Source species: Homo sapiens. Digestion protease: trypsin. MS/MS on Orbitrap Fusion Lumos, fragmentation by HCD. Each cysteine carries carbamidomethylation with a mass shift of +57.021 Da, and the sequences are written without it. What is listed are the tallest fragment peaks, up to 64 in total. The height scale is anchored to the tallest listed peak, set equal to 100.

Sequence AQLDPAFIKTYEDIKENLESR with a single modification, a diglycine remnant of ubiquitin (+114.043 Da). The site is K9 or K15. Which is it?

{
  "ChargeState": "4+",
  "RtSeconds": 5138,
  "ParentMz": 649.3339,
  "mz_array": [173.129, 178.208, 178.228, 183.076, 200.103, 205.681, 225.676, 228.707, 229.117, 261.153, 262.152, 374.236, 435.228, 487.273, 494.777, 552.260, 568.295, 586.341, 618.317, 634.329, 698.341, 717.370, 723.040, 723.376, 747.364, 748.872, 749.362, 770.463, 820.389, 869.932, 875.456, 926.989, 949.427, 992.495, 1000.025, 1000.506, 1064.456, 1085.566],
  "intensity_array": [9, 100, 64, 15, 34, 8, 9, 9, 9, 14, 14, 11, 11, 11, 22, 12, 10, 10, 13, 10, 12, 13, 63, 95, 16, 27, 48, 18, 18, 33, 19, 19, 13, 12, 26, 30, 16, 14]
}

Site: K9. Peptide: AQLDPAFIK[+114.0429]TYEDIKENLESR. Checked against y8++ at 494.777, y12++ at 748.872 and y7 at 875.456: K9 fits, no fit for K15.

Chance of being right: 0.99
Fragment annotation:
ion	m/z
b2-NH3	183.076
b2	200.103
y2	262.152
y8++	494.777
y5	618.317
y11++	698.341
y17+++	723.040
y17+++ M+1	723.376
y6	747.364
y12++	748.872
y13++	869.932
y7	875.456
y15++	1000.025
y9-H2O	1085.566